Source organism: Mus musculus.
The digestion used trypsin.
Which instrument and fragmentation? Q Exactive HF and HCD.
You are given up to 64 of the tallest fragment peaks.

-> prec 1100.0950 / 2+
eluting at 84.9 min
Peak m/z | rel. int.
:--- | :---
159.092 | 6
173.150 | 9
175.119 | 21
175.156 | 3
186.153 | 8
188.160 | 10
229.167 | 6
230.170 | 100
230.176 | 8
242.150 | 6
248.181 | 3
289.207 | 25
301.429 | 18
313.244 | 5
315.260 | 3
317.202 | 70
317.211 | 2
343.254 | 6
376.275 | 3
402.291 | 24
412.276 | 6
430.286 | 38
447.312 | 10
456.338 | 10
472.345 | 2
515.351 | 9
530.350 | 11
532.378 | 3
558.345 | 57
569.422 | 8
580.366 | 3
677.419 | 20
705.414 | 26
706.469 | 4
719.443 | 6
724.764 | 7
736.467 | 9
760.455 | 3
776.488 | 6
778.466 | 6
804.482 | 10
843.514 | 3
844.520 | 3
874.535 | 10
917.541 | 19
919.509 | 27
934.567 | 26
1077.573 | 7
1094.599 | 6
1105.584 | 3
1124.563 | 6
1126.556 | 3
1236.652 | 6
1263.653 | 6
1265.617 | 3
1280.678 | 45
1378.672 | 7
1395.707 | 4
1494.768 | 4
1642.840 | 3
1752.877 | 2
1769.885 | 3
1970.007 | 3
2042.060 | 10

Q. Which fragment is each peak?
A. {"934.567": "y7", "1094.599": "y8", "1280.678": "y9", "1395.707": "y10", "1494.768": "y11", "1769.885": "y13", "317.202": "b1", "430.286": "b2", "558.345": "b3", "705.414": "b4", "804.482": "b5", "919.509": "b6", "1105.584": "b7", "1265.617": "b8", "917.541": "y7-NH3", "1077.573": "y8-NH3", "1263.653": "y9-NH3", "1378.672": "y10-NH3", "1752.877": "y13-NH3", "412.276": "b2-H2O", "289.207": "a1", "402.291": "a2", "530.350": "a3", "677.419": "a4", "776.488": "a5", "242.150": "int. IQ", "760.455": "int. PTGFK[+229.1629]", "159.092": "imm. W", "230.170": "whole tag"}

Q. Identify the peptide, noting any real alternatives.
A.
* [+229.1629]-SIQFVDWC[+57.0215]PTGFK[+229.1629]VG 0.99

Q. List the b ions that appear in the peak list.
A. b1, b2, b3, b4, b5, b6, b7 and b8.

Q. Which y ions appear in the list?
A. y7, y8, y9, y10, y11 and y13.